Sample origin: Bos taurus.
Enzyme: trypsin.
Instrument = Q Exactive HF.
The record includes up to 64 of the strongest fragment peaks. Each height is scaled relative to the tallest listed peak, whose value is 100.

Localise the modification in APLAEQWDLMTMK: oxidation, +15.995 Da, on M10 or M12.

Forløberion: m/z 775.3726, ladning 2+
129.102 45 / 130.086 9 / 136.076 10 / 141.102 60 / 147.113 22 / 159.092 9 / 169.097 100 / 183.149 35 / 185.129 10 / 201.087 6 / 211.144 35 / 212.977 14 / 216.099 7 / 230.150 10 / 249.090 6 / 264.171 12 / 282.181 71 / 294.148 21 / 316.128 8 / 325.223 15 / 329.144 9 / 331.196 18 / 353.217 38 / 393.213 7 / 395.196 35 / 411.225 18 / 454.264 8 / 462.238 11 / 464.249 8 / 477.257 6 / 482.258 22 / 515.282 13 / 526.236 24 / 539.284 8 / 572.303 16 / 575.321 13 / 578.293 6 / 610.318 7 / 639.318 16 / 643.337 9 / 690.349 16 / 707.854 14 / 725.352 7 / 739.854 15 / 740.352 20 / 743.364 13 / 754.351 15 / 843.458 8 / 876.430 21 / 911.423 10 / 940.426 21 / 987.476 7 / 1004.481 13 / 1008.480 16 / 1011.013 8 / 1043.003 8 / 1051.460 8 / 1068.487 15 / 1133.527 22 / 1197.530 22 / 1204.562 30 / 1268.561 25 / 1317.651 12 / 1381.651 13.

Modification at M12 explains y(2) at 294.148 and y(3) at 395.196; modification at M10 does not. The position is M12, as in APLAEQWDLMTM(ox)K.

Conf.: confident, 99%
Peak identities:
147.113 → y(1)
294.148 → y(2)
395.196 → y(3)
526.236 → y(4)
639.318 → y(5)
754.351 → y(6)
940.426 → y(7)
1068.487 → y(8)
1197.530 → y(9)
1268.561 → y(10)
1381.651 → y(11)
739.854 → y(12)++
169.097 → b(2)
282.181 → b(3)
353.217 → b(4)
482.258 → b(5)
610.318 → b(6)
911.423 → b(8)
129.102 → y(1)-H2O
130.086 → y(1)-NH3
230.150 → y(2)-CH4SO
331.196 → y(3)-CH4SO
462.238 → y(4)-CH4SO
575.321 → y(5)-CH4SO
690.349 → y(6)-CH4SO
876.430 → y(7)-CH4SO
1004.481 → y(8)-CH4SO
1051.460 → y(8)-NH3
1133.527 → y(9)-CH4SO
1204.562 → y(10)-CH4SO
1317.651 → y(11)-CH4SO
707.854 → y(12)-CH4SO++
264.171 → b(3)-H2O
464.249 → b(5)-H2O
141.102 → a(2)
325.223 → a(4)
454.264 → a(5)
183.149 → internal-PL-CO
185.129 → internal-LA
201.087 → internal-AE
211.144 → internal-PL
249.090 → internal-TM(ox)
329.144 → internal-AEQ
411.225 → internal-PLAE
539.284 → internal-PLAEQ
159.092 → immonium W
740.352 → y(12)++ 13C